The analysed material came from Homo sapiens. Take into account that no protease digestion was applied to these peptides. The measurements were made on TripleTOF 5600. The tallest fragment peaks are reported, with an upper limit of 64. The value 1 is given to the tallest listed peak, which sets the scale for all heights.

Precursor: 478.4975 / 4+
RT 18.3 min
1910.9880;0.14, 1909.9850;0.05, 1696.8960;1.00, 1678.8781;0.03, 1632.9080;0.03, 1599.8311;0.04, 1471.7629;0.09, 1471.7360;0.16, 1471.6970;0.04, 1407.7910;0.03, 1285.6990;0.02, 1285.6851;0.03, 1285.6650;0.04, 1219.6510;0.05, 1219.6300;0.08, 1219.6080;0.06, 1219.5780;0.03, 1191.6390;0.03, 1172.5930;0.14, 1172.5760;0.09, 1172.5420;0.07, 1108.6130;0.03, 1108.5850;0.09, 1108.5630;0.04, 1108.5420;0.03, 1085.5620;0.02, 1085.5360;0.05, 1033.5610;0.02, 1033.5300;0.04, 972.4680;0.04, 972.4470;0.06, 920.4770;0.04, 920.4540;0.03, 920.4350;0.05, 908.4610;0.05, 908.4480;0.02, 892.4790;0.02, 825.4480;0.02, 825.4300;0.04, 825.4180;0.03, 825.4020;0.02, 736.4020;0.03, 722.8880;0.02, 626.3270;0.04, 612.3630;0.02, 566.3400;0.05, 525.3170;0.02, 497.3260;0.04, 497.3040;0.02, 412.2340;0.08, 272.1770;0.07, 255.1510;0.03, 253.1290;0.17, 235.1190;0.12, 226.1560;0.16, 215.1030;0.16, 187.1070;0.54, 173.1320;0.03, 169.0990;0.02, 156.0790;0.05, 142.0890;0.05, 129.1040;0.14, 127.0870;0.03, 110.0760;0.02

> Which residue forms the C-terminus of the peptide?
Histidine, symbol H.

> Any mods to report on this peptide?
Yes, the peptide is modified: oxidation on M9.

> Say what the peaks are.
y1 = 156.08 | a2 = 187.11 | b2 = 215.10 | int. PK = 226.16 | y2-H2O = 235.12 | y2 = 253.13 | int. PKW = 412.23 | int. PKWI = 525.32 | b5 = 626.33 | y7 = 825.42 | y8-CH4SO = 908.46 | y8 = 972.45 | y9 = 1085.54 | y10 = 1172.58 | y11 = 1285.67 | y12 = 1471.74 | y13 = 1599.83 | y14-H2O = 1678.88 | y14 = 1696.90 | precursor = 1910.99

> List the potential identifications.
DVPKWISIM[Oxidation]TERSVPH
Posterior probability: 0.90
Next best: none in contention

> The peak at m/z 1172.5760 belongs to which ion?
The identity of the m/z 1172.5760 peak is y10: the last 10 residues (SIMTERSVPH), charge 1+.

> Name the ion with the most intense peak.
Ion: y14. m/z: 1696.8960. Corresponds to the last 14 residues (PKWISIMTERSVPH), charge 1+.

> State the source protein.
Annexin A2 (ANXA2, P07355), residues 209 to 224; it is shared, with other genes numbering 1.

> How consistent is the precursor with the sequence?
-5.8 ppm, based on a calculated m/z of 478.5003.